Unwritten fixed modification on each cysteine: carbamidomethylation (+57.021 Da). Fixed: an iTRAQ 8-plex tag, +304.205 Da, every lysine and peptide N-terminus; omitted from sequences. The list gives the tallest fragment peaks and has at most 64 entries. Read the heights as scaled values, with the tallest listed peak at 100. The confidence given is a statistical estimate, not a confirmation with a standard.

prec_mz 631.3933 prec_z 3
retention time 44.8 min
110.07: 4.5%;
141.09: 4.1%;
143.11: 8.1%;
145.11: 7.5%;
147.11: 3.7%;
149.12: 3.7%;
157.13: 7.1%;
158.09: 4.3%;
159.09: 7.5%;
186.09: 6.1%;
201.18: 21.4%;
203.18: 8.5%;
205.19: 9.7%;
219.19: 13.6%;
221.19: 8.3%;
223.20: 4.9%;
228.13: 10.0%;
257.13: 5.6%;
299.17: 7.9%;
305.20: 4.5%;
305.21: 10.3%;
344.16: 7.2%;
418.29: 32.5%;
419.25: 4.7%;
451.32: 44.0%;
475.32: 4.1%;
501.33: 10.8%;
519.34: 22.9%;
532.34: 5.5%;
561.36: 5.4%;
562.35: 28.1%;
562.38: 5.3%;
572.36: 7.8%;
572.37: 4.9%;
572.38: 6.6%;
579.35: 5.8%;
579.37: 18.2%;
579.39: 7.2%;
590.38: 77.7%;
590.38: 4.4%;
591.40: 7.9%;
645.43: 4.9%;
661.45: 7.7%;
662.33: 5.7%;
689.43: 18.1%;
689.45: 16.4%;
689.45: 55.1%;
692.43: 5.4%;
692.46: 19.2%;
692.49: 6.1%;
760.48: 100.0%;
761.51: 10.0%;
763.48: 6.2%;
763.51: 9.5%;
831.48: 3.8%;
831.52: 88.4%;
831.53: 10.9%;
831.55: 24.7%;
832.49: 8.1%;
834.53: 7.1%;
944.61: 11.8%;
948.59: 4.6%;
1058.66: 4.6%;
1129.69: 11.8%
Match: LTAVAAINAAIQK
ID confidence: very strong
Not ruled out: nothing close
Mods: only the fixed ones; Theoretical neutral mass: 1891.1716 Da; Cleavages seen: 12 of 12; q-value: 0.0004; Organism: Felis catus; Order not shown by the fragments: none
What each peak is: 451.32 y1+, 579.37 y2+, 692.46 y3+, 763.51 y4+, 834.53 y5+, 948.59 y6+, 418.29 b1+, 519.34 b2+, 590.38 b3+, 689.45 b4+, 760.48 b5+, 831.53 b6+, 944.61 b7+, 1058.66 b8+, 1129.69 b9+, 562.35 y2-NH3+, 501.33 b2-H2O+, 572.37 b3-H2O+, 562.38 a3+, 661.45 a4+, 158.09 int(NA-CO), 186.09 int(NA), 228.13 int(IN), 299.17 int(AIN), 305.21 whole tag

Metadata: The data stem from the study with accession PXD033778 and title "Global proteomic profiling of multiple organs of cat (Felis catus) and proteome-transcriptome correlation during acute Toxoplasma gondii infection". Sample source (organism): Felis catus. The peptides come from proteins digested with trypsin. Data acquired on TripleTOF 5600.